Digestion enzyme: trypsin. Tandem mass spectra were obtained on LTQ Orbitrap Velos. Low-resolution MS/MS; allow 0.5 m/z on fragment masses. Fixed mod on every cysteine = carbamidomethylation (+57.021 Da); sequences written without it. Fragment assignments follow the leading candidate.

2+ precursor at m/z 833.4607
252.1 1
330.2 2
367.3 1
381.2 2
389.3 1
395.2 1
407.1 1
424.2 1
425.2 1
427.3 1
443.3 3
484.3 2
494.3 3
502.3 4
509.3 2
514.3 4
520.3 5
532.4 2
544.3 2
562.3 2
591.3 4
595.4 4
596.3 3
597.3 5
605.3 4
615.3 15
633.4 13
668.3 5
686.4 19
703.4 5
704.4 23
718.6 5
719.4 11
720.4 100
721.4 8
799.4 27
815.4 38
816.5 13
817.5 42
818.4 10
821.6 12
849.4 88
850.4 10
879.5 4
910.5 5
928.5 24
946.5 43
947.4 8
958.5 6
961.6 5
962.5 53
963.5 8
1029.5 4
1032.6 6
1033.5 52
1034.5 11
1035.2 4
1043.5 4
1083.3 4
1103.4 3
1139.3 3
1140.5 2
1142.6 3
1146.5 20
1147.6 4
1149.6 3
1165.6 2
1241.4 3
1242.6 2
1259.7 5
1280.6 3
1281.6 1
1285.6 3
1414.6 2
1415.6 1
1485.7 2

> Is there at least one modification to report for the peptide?
Yes. Present: a heavy SILAC label on R15.

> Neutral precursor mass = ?
1664.907 Da, where the mass equals 2 times (m/z − 1.00728).

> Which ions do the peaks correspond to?
252.1 y2+; 381.2 y3+; 407.1 b4+; 494.3 y4+; 502.3 b5-H2O+; 520.3 b5+; 615.3 b6-H2O+; 633.4 b6+; 686.4 b7-H2O+; 704.4 b7+; 720.4 y6+; 721.4 y6+ isotope; 799.4 b8-H2O+; 817.5 b8+; 818.4 b8+ isotope; 849.4 y7+; 850.4 y7+ isotope; 928.5 b9-H2O+; 946.5 b9+; 947.4 b9+ isotope; 962.5 y8+; 963.5 y8+ isotope; 1033.5 y9+; 1034.5 y9+ isotope; 1043.5 b10+; 1146.5 y10+; 1147.6 y10+ isotope; 1259.7 y11+; 1285.6 b12+; 1485.7 b14+

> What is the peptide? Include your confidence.
1. ATSFLLALEPELEAR(+6)	very high

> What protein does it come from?
Dolichyl-diphosphooligosaccharide--protein glycosyltransferase subunit 1 (RPN1, P04843), residues 66 to 80.

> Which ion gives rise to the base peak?
At m/z 720.4: y6+, corresponding to the last 6 residues (PELEAR), charge 1+.

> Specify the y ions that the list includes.
y2, y3, y4, y6, y7, y8, y9, y10 and y11.